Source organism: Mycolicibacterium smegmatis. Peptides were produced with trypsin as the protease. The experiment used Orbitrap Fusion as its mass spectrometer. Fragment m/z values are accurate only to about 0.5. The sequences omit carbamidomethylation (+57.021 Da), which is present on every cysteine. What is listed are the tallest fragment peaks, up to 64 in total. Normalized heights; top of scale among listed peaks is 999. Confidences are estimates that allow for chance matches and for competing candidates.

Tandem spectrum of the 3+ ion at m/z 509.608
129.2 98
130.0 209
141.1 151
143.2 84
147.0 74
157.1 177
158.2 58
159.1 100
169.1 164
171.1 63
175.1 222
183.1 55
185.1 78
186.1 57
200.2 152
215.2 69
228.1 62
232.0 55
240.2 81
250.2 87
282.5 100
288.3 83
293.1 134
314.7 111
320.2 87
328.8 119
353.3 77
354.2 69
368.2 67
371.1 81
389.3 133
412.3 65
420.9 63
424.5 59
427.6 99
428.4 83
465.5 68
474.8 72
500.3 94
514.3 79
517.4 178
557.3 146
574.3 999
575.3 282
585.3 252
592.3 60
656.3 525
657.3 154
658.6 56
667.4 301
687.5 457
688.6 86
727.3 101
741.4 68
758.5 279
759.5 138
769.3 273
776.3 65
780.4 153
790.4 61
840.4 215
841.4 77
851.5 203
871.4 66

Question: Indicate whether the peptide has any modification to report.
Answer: Yes, report oxidation on M1.

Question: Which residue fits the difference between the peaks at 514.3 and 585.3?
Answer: That is a gap of 71.0, so it matches alanine (A) (residue mass 71.0).

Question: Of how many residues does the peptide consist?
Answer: The peptide is 14 residues long.

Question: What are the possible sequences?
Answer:
1) M(+15.99)THQAAIALGQTLR [near certain]

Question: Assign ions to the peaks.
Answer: y1 175.1; y2 288.3; y3 389.3; y4 517.4; y5 574.3; y6 687.5; y7 758.5; y8 871.4; b4 514.3; b5 585.3; b5 2+ 293.1; b6 656.3; b6 2+ 328.8; b7 769.3; b8 840.4; y1-H2O 157.1; y4-NH3 500.3; b3-H2O 368.2; y5-NH3 or a5 557.3; y5 isotope 575.3; b6 isotope 657.3; y6 isotope 688.6; y7 isotope 759.5; b8 isotope 841.4